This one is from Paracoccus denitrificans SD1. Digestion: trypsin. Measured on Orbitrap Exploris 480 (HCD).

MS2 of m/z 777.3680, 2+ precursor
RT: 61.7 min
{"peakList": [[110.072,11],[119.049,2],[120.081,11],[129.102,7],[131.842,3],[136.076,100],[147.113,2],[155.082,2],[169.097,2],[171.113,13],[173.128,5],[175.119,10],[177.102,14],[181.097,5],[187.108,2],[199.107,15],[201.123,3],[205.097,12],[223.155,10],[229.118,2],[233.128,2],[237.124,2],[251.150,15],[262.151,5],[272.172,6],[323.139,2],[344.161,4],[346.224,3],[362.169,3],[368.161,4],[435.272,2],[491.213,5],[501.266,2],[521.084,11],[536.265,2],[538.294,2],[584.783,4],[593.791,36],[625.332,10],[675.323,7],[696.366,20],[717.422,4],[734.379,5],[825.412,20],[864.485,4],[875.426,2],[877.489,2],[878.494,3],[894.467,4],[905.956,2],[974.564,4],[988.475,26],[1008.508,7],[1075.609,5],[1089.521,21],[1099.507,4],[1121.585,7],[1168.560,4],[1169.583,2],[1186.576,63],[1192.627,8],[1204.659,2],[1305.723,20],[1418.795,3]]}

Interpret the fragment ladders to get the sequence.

Precursor record: m/z 777.3680 | charge 2+ | neutral mass 1552.721 Da.

The y-ion series, read from the C-terminus, with a start of 19.018 (water plus a proton):
y1 175.119: +156.101 = R
y2 262.151: +87.032 = S
y4 538.294: +276.143 = a gap consistent with L/I + Y
y5 625.332: +87.038 = S
y6 696.366: +71.034 = A
y7 825.412: +129.046 = E
y8 988.475: +163.063 = Y
y9 1089.521: +101.046 = T
y10 1186.576: +97.055 = P
Intact peptide (MH+) less the final y ion: 367.15 = an open gap

b ladder, read from the N-terminal end, beginning with a proton (1.007):
b2 205.097: +204.090 = a gap consistent with F + G
b3 368.161: +163.064 = Y

Combined: (204.090 Da)YPTYEAS(276.143 Da)SR. These steps give only the mass of each gap.

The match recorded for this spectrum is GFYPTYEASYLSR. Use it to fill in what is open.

The gap of 204.090 is GF, calculated 204.090.
The gap of 276.143 is YL, calculated 276.147.
Calculated mass 1552.720 Da; observed 1552.721 Da.

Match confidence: very high
Labelled peaks:
120.081	Imm-F
136.076	Imm-Y
171.113	internal-PT-CO
173.128	internal-LS-CO
175.119	y1
177.102	a2
181.097	internal-PT-H2O
199.107	internal-PT
201.123	internal-LS
205.097	b2
262.151	y2
344.161	internal-YPT-H2O
362.169	internal-YPT
368.161	b3
491.213	internal-PTYE
536.265	y9-H2O^2
538.294	y4
584.783	y10-H2O^2
593.791	y10^2
625.332	y5
675.323	y11^2
696.366	y6
825.412	y7
988.475	y8
1089.521	y9
1168.560	y10-H2O
1186.576	y10